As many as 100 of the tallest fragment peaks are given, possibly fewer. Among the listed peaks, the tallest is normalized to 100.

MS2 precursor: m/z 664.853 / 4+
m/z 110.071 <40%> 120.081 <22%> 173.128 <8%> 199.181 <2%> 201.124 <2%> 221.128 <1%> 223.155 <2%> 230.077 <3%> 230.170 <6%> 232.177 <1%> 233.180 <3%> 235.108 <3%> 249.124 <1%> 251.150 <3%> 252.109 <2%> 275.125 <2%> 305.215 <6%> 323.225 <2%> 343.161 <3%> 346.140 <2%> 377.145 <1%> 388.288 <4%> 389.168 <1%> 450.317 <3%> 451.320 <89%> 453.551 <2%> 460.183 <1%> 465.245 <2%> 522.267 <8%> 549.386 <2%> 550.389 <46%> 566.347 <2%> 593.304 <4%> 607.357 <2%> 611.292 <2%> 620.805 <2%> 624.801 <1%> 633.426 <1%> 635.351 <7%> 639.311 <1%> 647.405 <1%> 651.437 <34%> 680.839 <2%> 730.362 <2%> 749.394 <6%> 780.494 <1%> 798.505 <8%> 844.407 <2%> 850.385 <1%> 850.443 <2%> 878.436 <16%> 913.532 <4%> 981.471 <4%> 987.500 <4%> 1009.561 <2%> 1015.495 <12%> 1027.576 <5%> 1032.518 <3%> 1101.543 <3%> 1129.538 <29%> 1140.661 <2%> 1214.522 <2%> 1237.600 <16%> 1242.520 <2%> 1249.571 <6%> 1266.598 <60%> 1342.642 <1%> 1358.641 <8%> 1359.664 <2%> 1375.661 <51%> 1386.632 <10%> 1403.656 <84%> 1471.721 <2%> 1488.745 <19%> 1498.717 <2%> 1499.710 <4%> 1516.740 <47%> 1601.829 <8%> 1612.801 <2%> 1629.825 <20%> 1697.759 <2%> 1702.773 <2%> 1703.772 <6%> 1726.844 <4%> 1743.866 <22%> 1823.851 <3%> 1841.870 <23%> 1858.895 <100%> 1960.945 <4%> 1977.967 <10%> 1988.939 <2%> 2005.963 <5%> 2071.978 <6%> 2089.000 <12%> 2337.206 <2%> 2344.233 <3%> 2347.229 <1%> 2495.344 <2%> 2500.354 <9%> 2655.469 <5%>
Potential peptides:
1. [TMTpro]-C[Carbamidomethyl]GLNEHNHHLINDFTVK[TMTpro], 0.99
Molecular formula: C104[13C]14H184N30[15N]4O33S; Monoisotopic mass: 2655.3837 Da; Backbone bonds with an ion: 16 of 16; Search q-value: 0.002; Source protein: C-terminal-binding protein 1 (Ctbp1, Q9Z2F5); Protein positions: 226-242; Neutral mass: 2655.383 Da; Specificity: one end was not made by the enzyme
Explained peaks:
imm H	110.071
imm F	120.081
int. TV-CO	173.128
int. TV	201.124
int. FT-CO	221.128
int. HL-CO	223.155
int. ND	230.077
int. FT	249.124
int. HL	251.150
int. HN	252.109
int. HH	275.125
whole tag	305.215
int. IND	343.161
int. NDF	377.145
int. HNH	389.168
y1	451.320
b1	465.245
b2	522.267
y2	550.389
a3	607.357
b8-H2O²⁺	624.801
y3-H2O	633.426
b3	635.351
y3	651.437
b4	749.394
y4-H2O	780.494
y4	798.505
a5	850.443
b5	878.436
y5	913.532
a6	987.500
y6-H2O	1009.561
b6	1015.495
y6	1027.576
a7	1101.543
b7	1129.538
y7	1140.661
b8-NH3	1249.571
b8	1266.598
a9	1375.661
b9-NH3	1386.632
b9	1403.656
a10	1488.745
b10-H2O	1498.717
b10-NH3	1499.710
b10	1516.740
a11	1601.829
b11-NH3	1612.801
b11	1629.825
b12-NH3	1726.844
b12	1743.866
b13-NH3	1841.870
b13	1858.895
a14	1977.967
b14-NH3	1988.939
b14	2005.963
b15-H2O	2089.000

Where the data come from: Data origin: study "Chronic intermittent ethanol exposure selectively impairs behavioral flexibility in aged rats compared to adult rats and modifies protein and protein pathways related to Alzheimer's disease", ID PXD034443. The specimen is from Rattus norvegicus. The proteins underwent trypsin digestion. MS used: Q Exactive HF.